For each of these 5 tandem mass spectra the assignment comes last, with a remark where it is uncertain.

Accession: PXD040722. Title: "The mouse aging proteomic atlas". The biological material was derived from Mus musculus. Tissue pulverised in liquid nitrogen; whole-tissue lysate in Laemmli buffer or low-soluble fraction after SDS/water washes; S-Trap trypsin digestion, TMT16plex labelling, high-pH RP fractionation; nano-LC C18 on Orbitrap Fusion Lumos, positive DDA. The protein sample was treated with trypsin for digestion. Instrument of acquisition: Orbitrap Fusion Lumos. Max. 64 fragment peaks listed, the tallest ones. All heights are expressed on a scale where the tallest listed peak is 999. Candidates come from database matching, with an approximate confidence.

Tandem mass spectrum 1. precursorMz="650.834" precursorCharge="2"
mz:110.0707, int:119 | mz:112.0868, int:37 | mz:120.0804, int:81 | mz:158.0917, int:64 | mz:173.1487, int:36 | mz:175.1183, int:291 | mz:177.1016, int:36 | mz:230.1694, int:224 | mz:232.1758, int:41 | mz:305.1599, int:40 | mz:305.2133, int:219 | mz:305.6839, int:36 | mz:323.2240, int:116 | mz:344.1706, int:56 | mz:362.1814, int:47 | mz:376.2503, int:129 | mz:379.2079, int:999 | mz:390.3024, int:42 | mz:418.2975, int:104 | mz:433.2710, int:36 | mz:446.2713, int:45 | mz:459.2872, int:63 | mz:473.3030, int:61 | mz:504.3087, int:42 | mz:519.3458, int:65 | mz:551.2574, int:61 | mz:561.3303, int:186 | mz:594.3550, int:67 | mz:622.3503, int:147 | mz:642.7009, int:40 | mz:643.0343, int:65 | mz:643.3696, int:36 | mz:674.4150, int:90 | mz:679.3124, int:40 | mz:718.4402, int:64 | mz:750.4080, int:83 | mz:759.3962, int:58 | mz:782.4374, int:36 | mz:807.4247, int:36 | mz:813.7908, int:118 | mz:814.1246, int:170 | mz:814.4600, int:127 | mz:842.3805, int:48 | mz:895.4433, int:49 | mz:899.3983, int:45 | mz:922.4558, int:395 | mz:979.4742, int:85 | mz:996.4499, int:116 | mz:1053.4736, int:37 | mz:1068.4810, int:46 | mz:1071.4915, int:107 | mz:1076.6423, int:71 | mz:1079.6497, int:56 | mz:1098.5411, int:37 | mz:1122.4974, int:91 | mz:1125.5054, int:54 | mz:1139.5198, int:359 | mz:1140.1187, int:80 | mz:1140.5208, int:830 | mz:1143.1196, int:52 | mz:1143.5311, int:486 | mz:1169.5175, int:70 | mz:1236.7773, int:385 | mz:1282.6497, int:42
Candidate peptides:
1. [TMTpro]-PGYQGDGFR - 99%
PTMs: a TMTpro tag on the N-terminus | Formula: C52[13C]7H86N14[15N]2O17 | Calculated mass: 1299.6532 Da | Observed mass: 1299.653 Da
Peak identities:
mz:110.0707, int:119, assignment:? | mz:112.0868, int:37, assignment:immonium R-NH3 | mz:120.0804, int:81, assignment:immonium F | mz:158.0917, int:64, assignment:y1-NH3 | mz:173.1487, int:36, assignment:? | mz:175.1183, int:291, assignment:y1 | mz:177.1016, int:36, assignment:? | mz:230.1694, int:224, assignment:? | mz:232.1758, int:41, assignment:? | mz:305.1599, int:40, assignment:y2-NH3 | mz:305.2133, int:219, assignment:cleaved tag | mz:305.6839, int:36, assignment:? | mz:323.2240, int:116, assignment:? | mz:344.1706, int:56, assignment:? | mz:362.1814, int:47, assignment:y3-NH3 | mz:376.2503, int:129, assignment:? | mz:379.2079, int:999, assignment:y3 | mz:390.3024, int:42, assignment:? | mz:418.2975, int:104, assignment:? | mz:433.2710, int:36, assignment:? | mz:446.2713, int:45, assignment:? | mz:459.2872, int:63, assignment:b2 | mz:473.3030, int:61, assignment:? | mz:504.3087, int:42, assignment:? | mz:519.3458, int:65, assignment:? | mz:551.2574, int:61, assignment:y5 | mz:561.3303, int:186, assignment:? | mz:594.3550, int:67, assignment:a3 | mz:622.3503, int:147, assignment:b3 | mz:642.7009, int:40, assignment:? | mz:643.0343, int:65, assignment:? | mz:643.3696, int:36, assignment:? | mz:674.4150, int:90, assignment:? | mz:679.3124, int:40, assignment:y6 | mz:718.4402, int:64, assignment:? | mz:750.4080, int:83, assignment:b4 | mz:759.3962, int:58, assignment:? | mz:782.4374, int:36, assignment:? | mz:807.4247, int:36, assignment:b5 | mz:813.7908, int:118, assignment:? | mz:814.1246, int:170, assignment:? | mz:814.4600, int:127, assignment:? | mz:842.3805, int:48, assignment:y7 | mz:895.4433, int:49, assignment:? | mz:899.3983, int:45, assignment:y8 | mz:922.4558, int:395, assignment:b6 | mz:979.4742, int:85, assignment:b7 | mz:996.4499, int:116, assignment:? | mz:1053.4736, int:37, assignment:? | mz:1068.4810, int:46, assignment:? | mz:1071.4915, int:107, assignment:? | mz:1076.6423, int:71, assignment:? | mz:1079.6497, int:56, assignment:? | mz:1098.5411, int:37, assignment:? | mz:1122.4974, int:91, assignment:? | mz:1125.5054, int:54, assignment:? | mz:1139.5198, int:359, assignment:? | mz:1140.1187, int:80, assignment:? | mz:1140.5208, int:830, assignment:? | mz:1143.1196, int:52, assignment:? | mz:1143.5311, int:486, assignment:? | mz:1169.5175, int:70, assignment:? | mz:1236.7773, int:385, assignment:? | mz:1282.6497, int:42, assignment:?

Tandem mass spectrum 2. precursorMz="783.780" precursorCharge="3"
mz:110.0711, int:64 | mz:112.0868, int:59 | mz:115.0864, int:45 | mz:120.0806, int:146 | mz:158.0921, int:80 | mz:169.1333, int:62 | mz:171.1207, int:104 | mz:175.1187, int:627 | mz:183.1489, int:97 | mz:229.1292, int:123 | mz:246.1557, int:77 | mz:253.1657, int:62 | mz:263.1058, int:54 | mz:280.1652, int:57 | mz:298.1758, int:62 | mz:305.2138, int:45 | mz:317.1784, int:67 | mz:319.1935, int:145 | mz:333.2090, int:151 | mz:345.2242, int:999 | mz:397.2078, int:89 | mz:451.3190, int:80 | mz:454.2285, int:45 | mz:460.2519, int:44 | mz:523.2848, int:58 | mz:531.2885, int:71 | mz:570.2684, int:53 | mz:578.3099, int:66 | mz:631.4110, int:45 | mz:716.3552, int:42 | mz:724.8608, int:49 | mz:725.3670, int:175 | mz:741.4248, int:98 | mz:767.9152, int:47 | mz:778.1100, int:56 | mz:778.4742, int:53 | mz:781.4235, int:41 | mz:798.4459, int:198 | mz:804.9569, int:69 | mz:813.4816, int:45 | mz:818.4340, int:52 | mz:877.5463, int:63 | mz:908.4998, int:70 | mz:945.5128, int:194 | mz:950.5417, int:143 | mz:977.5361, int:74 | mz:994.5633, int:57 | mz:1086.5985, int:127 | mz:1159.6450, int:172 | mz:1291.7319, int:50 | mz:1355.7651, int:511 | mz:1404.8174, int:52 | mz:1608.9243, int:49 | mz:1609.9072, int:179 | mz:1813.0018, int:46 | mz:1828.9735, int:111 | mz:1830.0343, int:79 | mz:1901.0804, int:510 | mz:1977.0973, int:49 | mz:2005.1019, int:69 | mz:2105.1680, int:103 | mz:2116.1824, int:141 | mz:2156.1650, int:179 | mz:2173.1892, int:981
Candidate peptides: unassigned
Observed mass: 2348.318 Da

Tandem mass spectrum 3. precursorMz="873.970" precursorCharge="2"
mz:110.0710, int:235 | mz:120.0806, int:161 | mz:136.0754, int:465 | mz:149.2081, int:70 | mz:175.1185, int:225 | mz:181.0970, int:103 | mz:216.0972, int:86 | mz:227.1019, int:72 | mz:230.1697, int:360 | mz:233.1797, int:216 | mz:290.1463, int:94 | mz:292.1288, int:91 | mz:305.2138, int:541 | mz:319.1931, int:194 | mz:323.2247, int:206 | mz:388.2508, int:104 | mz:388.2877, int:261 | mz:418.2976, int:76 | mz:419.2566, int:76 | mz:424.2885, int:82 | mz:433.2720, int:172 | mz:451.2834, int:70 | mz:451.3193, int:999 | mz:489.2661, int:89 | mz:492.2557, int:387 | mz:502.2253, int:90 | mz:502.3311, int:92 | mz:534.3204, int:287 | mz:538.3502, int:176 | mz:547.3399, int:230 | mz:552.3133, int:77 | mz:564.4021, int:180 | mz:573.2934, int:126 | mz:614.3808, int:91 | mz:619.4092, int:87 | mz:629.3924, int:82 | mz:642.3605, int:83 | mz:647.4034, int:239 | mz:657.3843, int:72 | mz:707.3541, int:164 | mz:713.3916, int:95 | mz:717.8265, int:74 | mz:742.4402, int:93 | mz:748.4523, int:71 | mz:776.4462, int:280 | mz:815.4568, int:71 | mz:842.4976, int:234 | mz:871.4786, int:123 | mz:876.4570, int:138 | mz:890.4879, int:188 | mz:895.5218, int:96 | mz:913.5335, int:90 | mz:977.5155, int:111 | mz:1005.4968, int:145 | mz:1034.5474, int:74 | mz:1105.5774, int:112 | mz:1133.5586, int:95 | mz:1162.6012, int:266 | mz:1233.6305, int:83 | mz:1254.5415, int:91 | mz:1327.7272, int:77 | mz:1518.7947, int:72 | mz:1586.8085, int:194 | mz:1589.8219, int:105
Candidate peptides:
1. [TMTpro]-FW[Trp->Kynurenin]AYEQYK[TMTpro] - 90%
PTMs: a TMTpro tag on the N-terminus, oxidation to kynurenine on W2 and a TMTpro tag on K8 | Formula: C72[13C]14H121N13[15N]4O21 | Calculated mass: 1745.9274 Da | Observed mass: 1745.925 Da
Peak identities:
mz:110.0710, int:235, assignment:? | mz:120.0806, int:161, assignment:immonium F | mz:136.0754, int:465, assignment:immonium Y | mz:149.2081, int:70, assignment:? | mz:175.1185, int:225, assignment:? | mz:181.0970, int:103, assignment:? | mz:216.0972, int:86, assignment:? | mz:227.1019, int:72, assignment:? | mz:230.1697, int:360, assignment:? | mz:233.1797, int:216, assignment:? | mz:290.1463, int:94, assignment:? | mz:292.1288, int:91, assignment:? | mz:305.2138, int:541, assignment:cleaved tag | mz:319.1931, int:194, assignment:? | mz:323.2247, int:206, assignment:? | mz:388.2508, int:104, assignment:? | mz:388.2877, int:261, assignment:? | mz:418.2976, int:76, assignment:? | mz:419.2566, int:76, assignment:? | mz:424.2885, int:82, assignment:a1 | mz:433.2720, int:172, assignment:? | mz:451.2834, int:70, assignment:? | mz:451.3193, int:999, assignment:y1 | mz:489.2661, int:89, assignment:? | mz:492.2557, int:387, assignment:? | mz:502.2253, int:90, assignment:? | mz:502.3311, int:92, assignment:? | mz:534.3204, int:287, assignment:? | mz:538.3502, int:176, assignment:? | mz:547.3399, int:230, assignment:? | mz:552.3133, int:77, assignment:? | mz:564.4021, int:180, assignment:? | mz:573.2934, int:126, assignment:? | mz:614.3808, int:91, assignment:y2 | mz:619.4092, int:87, assignment:? | mz:629.3924, int:82, assignment:? | mz:642.3605, int:83, assignment:b2 | mz:647.4034, int:239, assignment:? | mz:657.3843, int:72, assignment:? | mz:707.3541, int:164, assignment:? | mz:713.3916, int:95, assignment:b3 | mz:717.8265, int:74, assignment:? | mz:742.4402, int:93, assignment:y3 | mz:748.4523, int:71, assignment:? | mz:776.4462, int:280, assignment:? | mz:815.4568, int:71, assignment:? | mz:842.4976, int:234, assignment:? | mz:871.4786, int:123, assignment:y4 | mz:876.4570, int:138, assignment:b4 | mz:890.4879, int:188, assignment:? | mz:895.5218, int:96, assignment:? | mz:913.5335, int:90, assignment:? | mz:977.5155, int:111, assignment:? | mz:1005.4968, int:145, assignment:b5 | mz:1034.5474, int:74, assignment:y5 | mz:1105.5774, int:112, assignment:y6 | mz:1133.5586, int:95, assignment:b6 | mz:1162.6012, int:266, assignment:? | mz:1233.6305, int:83, assignment:? | mz:1254.5415, int:91, assignment:? | mz:1327.7272, int:77, assignment:? | mz:1518.7947, int:72, assignment:? | mz:1586.8085, int:194, assignment:? | mz:1589.8219, int:105, assignment:?

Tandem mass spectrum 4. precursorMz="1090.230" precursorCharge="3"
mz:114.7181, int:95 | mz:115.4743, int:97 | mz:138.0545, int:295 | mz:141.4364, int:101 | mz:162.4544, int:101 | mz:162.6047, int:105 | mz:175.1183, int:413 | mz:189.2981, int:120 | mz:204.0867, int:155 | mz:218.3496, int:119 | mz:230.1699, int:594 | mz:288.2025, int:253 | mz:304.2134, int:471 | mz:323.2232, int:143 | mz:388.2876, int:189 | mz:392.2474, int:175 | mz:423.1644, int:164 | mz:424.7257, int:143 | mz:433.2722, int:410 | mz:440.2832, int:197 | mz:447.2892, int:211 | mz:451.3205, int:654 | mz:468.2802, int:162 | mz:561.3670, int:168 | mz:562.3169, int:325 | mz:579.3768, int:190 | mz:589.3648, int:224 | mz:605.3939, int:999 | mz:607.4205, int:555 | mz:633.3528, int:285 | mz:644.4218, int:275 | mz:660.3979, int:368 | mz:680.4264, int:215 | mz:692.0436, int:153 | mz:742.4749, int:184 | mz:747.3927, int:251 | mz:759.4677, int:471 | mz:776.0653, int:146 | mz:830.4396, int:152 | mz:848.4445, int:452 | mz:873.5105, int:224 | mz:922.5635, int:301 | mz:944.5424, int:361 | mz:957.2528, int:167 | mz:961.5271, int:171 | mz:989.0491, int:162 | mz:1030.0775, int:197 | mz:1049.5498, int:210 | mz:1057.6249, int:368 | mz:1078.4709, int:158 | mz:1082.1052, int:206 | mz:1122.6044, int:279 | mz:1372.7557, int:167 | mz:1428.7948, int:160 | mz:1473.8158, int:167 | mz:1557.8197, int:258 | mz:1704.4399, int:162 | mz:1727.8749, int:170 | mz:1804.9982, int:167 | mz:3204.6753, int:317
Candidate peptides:
1. [TMTpro]-QEANTIQTQGSM[Oxidation]TEETYISLDK[TMTpro]R picked at isotope +1 - 99%
PTMs: a TMTpro tag on the N-terminus, oxidation on M12 and a TMTpro tag on K22 | Formula: C125[13C]14H229N33[15N]4O50S | Calculated mass: 3266.6586 Da | Observed mass: 3267.668 Da (M+1 peak)
Peak identities:
mz:114.7181, int:95, assignment:? | mz:115.4743, int:97, assignment:? | mz:138.0545, int:295, assignment:? | mz:141.4364, int:101, assignment:? | mz:162.4544, int:101, assignment:? | mz:162.6047, int:105, assignment:? | mz:175.1183, int:413, assignment:y1 | mz:189.2981, int:120, assignment:? | mz:204.0867, int:155, assignment:? | mz:218.3496, int:119, assignment:? | mz:230.1699, int:594, assignment:? | mz:288.2025, int:253, assignment:? | mz:304.2134, int:471, assignment:y2++ | mz:323.2232, int:143, assignment:? | mz:388.2876, int:189, assignment:? | mz:392.2474, int:175, assignment:? | mz:423.1644, int:164, assignment:? | mz:424.7257, int:143, assignment:? | mz:433.2722, int:410, assignment:b1 | mz:440.2832, int:197, assignment:? | mz:447.2892, int:211, assignment:? | mz:451.3205, int:654, assignment:? | mz:468.2802, int:162, assignment:? | mz:561.3670, int:168, assignment:? | mz:562.3169, int:325, assignment:b2 | mz:579.3768, int:190, assignment:? | mz:589.3648, int:224, assignment:? | mz:605.3939, int:999, assignment:? | mz:607.4205, int:555, assignment:y2 | mz:633.3528, int:285, assignment:b3 | mz:644.4218, int:275, assignment:? | mz:660.3979, int:368, assignment:? | mz:680.4264, int:215, assignment:? | mz:692.0436, int:153, assignment:? | mz:742.4749, int:184, assignment:? | mz:747.3927, int:251, assignment:b4 | mz:759.4677, int:471, assignment:? | mz:776.0653, int:146, assignment:? | mz:830.4396, int:152, assignment:b5-H2O | mz:848.4445, int:452, assignment:b5 | mz:873.5105, int:224, assignment:? | mz:922.5635, int:301, assignment:y5 | mz:944.5424, int:361, assignment:? | mz:957.2528, int:167, assignment:? | mz:961.5271, int:171, assignment:b6 | mz:989.0491, int:162, assignment:? | mz:1030.0775, int:197, assignment:? | mz:1049.5498, int:210, assignment:? | mz:1057.6249, int:368, assignment:? | mz:1078.4709, int:158, assignment:? | mz:1082.1052, int:206, assignment:? | mz:1122.6044, int:279, assignment:? | mz:1372.7557, int:167, assignment:? | mz:1428.7948, int:160, assignment:y9 | mz:1473.8158, int:167, assignment:? | mz:1557.8197, int:258, assignment:? | mz:1704.4399, int:162, assignment:? | mz:1727.8749, int:170, assignment:? | mz:1804.9982, int:167, assignment:? | mz:3204.6753, int:317, assignment:?

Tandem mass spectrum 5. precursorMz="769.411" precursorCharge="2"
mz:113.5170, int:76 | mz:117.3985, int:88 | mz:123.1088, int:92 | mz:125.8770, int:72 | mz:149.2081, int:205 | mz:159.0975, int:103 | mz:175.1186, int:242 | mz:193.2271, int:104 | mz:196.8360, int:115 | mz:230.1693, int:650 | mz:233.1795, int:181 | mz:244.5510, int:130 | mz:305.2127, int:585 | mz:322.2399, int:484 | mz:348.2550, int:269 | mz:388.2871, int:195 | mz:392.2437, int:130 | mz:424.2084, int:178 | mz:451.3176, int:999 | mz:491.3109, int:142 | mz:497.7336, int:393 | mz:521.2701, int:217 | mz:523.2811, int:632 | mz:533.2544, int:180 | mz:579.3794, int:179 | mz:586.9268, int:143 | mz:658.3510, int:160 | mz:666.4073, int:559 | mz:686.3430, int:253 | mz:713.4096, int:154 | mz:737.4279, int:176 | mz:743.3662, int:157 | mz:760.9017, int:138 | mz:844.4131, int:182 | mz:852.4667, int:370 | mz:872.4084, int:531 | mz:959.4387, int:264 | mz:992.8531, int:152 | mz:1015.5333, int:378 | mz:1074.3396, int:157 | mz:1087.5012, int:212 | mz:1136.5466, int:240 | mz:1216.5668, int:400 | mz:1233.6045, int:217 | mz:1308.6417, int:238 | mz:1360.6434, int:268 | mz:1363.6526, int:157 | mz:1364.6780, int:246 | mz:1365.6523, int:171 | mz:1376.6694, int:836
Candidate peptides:
1. [TMTpro]-W[Dioxidation]YGESQK[TMTpro] - 90%
PTMs: a TMTpro tag on the N-terminus, dioxidation on W1 and a TMTpro tag on K7 | Formula: C57[13C]14H106N12[15N]4O21 | Calculated mass: 1536.8070 Da | Observed mass: 1536.807 Da
Peak identities:
mz:113.5170, int:76, assignment:? | mz:117.3985, int:88, assignment:? | mz:123.1088, int:92, assignment:? | mz:125.8770, int:72, assignment:? | mz:149.2081, int:205, assignment:? | mz:159.0975, int:103, assignment:? | mz:175.1186, int:242, assignment:? | mz:193.2271, int:104, assignment:? | mz:196.8360, int:115, assignment:? | mz:230.1693, int:650, assignment:? | mz:233.1795, int:181, assignment:? | mz:244.5510, int:130, assignment:? | mz:305.2127, int:585, assignment:cleaved tag | mz:322.2399, int:484, assignment:? | mz:348.2550, int:269, assignment:? | mz:388.2871, int:195, assignment:? | mz:392.2437, int:130, assignment:? | mz:424.2084, int:178, assignment:? | mz:451.3176, int:999, assignment:y1 | mz:491.3109, int:142, assignment:? | mz:497.7336, int:393, assignment:? | mz:521.2701, int:217, assignment:? | mz:523.2811, int:632, assignment:b1 | mz:533.2544, int:180, assignment:? | mz:579.3794, int:179, assignment:y2 | mz:586.9268, int:143, assignment:? | mz:658.3510, int:160, assignment:a2 | mz:666.4073, int:559, assignment:y3 | mz:686.3430, int:253, assignment:b2 | mz:713.4096, int:154, assignment:? | mz:737.4279, int:176, assignment:? | mz:743.3662, int:157, assignment:b3 | mz:760.9017, int:138, assignment:? | mz:844.4131, int:182, assignment:a4 | mz:852.4667, int:370, assignment:y5 | mz:872.4084, int:531, assignment:b4 | mz:959.4387, int:264, assignment:b5 | mz:992.8531, int:152, assignment:? | mz:1015.5333, int:378, assignment:y6 | mz:1074.3396, int:157, assignment:? | mz:1087.5012, int:212, assignment:b6 | mz:1136.5466, int:240, assignment:? | mz:1216.5668, int:400, assignment:? | mz:1233.6045, int:217, assignment:? | mz:1308.6417, int:238, assignment:? | mz:1360.6434, int:268, assignment:? | mz:1363.6526, int:157, assignment:? | mz:1364.6780, int:246, assignment:? | mz:1365.6523, int:171, assignment:? | mz:1376.6694, int:836, assignment:?